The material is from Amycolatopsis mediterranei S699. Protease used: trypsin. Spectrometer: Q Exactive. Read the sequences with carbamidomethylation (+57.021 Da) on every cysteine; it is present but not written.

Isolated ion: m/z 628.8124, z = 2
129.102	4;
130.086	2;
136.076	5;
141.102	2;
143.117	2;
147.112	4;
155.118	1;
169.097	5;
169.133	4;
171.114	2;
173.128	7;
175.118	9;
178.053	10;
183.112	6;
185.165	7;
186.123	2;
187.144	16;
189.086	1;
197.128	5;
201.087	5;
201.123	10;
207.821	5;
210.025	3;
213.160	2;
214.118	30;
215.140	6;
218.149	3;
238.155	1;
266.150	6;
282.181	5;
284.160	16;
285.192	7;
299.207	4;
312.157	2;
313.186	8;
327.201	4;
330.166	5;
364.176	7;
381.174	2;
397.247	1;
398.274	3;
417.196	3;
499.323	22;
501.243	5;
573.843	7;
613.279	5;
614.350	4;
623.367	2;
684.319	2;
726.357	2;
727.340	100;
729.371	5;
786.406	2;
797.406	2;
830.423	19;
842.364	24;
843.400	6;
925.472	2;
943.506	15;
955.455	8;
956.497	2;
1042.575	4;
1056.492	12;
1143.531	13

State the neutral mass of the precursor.
From (m/z − 1.00728) × 2 we get 1255.610 Da.

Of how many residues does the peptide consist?
It has 10 residues.

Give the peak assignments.
175.118,y1 +R
501.243,y3 +YY
727.340,y5 +PE
364.176,y5++
842.364,y6 +D
955.455,y7 +I
1056.492,y8 +T
1143.531,y9 +S
201.123,b2 +IS
183.112,b2-H2O
284.160,b3-H2O
397.247,b4-H2O
173.128,a2
187.144,TI-CO internal
189.086,ST internal
197.128,TI-H2O internal
215.140,TI internal
312.157,TID-H2O internal
330.166,TID internal
417.196,STID internal
136.076,immonium Y

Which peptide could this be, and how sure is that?
ISTIDPEYYR
Est. probability: 99%
Not ruled out: nothing close
Further peaks fit a co-eluting peptide: GGVVLTDDPALAK (2+, m/z 628.35): y1 147.112, b3 214.118, y2 218.149, b4 313.186, y5 499.323, y6 614.350, y7 729.371, y8 830.423, y9 943.506, y10 1042.575